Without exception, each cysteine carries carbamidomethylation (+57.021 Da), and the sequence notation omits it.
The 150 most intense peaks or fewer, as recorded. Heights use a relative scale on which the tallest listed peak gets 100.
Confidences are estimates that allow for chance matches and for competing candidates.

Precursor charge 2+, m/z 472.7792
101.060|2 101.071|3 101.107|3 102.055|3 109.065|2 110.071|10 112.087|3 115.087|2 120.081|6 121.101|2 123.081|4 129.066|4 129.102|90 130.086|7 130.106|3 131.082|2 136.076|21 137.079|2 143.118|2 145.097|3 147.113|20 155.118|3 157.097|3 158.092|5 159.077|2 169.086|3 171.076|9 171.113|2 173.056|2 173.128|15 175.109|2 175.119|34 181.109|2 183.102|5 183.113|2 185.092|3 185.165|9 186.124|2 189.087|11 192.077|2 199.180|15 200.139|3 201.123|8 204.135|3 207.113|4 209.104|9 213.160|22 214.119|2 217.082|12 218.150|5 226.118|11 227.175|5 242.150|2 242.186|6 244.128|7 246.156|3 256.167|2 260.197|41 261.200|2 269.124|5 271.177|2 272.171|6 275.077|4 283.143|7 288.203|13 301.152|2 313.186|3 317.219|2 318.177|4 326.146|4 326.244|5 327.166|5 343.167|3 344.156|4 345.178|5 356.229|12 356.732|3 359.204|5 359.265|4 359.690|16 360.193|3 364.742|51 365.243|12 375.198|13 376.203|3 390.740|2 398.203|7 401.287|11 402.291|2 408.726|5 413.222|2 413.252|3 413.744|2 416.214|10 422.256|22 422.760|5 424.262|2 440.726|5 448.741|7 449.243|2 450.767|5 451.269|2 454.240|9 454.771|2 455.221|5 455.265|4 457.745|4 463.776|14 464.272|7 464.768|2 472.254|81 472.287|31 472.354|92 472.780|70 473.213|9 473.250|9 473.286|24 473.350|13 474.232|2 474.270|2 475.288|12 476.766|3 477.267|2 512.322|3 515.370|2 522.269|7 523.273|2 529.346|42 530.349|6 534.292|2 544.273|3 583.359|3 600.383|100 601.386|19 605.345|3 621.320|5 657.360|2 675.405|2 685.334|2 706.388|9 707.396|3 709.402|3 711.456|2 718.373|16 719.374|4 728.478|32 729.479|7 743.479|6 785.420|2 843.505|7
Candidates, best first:
- TDKAQLLR [0.99]
Elemental formula: C40H73N13O13
Theoretical neutral mass: 943.5451 Da
Precursor mass error: -1.3 ppm
Neutral mass: 943.544 Da
Residues whose order the peaks leave open: none
Fragment annotation: imm. Q at 101.071, imm. K at 101.107, imm. R-NH3 at 112.087, y1-NH3 at 158.092, y1 at 175.119, a2 at 189.087, int LL-CO at 199.180, int KA at 200.139, b2 at 217.082, int LL at 227.175, int QL at 242.150, int DK at 244.128, y2-NH3 at 271.177, y2 at 288.203, int AQL at 313.186, b3-H2O at 327.166, b3 at 345.178, y6-NH3 2+ at 356.229, y6-NH3 2+ isotope at 356.732, y6 2+ at 364.742, y6 2+ isotope at 365.243, b4-H2O at 398.203, y3 at 401.287, y3 isotope at 402.291, y7-H2O 2+ at 413.252, y7-NH3 2+ at 413.744, b4 at 416.214, y7 2+ at 422.256, y7 2+ isotope at 422.760, precursor-H2O 2+ at 463.776, precursor 2+ at 472.780, y4-NH3 at 512.322, y4 at 529.346, y4 isotope at 530.349, b5 at 544.273, y5-NH3 at 583.359, y5 at 600.383, y5 isotope at 601.386, b6 at 657.360, y6-NH3 at 711.456, y6 at 728.478, y6 isotope at 729.479, y7 at 843.505

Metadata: Proteins were subjected to digestion with trypsin. The measurements used Orbitrap Exploris 480 as the mass spectrometer and HCD for fragmentation.